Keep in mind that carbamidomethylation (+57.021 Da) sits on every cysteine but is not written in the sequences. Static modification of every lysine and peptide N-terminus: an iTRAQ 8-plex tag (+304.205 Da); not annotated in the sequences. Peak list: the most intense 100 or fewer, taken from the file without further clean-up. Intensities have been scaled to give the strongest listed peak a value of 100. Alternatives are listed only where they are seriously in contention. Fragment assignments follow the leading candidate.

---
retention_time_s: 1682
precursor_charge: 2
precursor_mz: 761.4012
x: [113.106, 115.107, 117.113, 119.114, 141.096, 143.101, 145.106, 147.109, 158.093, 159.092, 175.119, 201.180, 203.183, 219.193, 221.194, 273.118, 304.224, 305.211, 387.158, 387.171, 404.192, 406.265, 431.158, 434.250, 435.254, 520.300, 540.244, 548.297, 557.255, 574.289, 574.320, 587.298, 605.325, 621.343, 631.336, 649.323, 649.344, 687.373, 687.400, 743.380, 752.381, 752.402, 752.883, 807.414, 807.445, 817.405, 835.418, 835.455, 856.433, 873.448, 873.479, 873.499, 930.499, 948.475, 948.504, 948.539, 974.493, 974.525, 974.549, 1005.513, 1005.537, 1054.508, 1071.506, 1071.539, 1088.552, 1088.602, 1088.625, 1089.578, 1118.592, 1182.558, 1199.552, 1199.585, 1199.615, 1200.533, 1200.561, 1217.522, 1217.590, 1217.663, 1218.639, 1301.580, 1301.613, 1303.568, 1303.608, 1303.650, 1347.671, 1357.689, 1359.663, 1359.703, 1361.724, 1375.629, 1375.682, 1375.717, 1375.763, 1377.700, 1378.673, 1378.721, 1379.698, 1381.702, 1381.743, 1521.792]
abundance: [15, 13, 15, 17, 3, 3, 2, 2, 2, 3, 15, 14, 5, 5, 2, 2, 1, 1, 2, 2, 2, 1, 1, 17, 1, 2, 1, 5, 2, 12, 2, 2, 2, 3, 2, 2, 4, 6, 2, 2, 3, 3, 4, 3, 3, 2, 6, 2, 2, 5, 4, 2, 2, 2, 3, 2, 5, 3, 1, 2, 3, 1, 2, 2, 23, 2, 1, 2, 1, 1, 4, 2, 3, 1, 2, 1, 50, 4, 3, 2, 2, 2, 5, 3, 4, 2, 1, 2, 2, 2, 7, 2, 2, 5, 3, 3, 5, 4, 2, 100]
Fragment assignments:
ion	m/z
y1	175.119
y3	404.192
y5	574.289
y6	687.373
y7	873.448
y8	974.493
y9	1088.552
b1	434.250
b2	548.297
b3	649.344
b4	835.418
b5	948.504
b6	1005.537
b7	1118.592
b9	1347.671
y1-NH3	158.093
y2-NH3	273.118
y3-NH3	387.158
y5-NH3	557.255
y7-NH3	856.433
y9-NH3	1071.506
b3-H2O	631.336
b4-H2O	817.405
b5-H2O	930.499
a1	406.265
a2	520.300
a3	621.343
precursor-H2O(2+)	752.402
precursor-NH3(2+)	752.883
precursor	1521.792
immonium W	159.092
cleaved tag	305.211
reporter	113.106
reporter	115.107
reporter	117.113
reporter	119.114
b1+i	435.254
Leading candidate: ENTWIGLNDR (0.99)
Modified residues: only the fixed ones
Theoretical neutral mass: 1520.7890 Da
Mass error: -0.8 ppm
Backbone bonds with an ion: 8 of 9
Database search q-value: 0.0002
Neutral mass: 1520.788 Da
Order not shown by the fragments: N8-D9

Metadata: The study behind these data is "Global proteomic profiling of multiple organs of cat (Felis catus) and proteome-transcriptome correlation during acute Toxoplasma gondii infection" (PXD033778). The material is from Felis catus. Recorded for this sample: time: 7 days post-infection. Proteolysis: trypsin. Measured on TripleTOF 5600.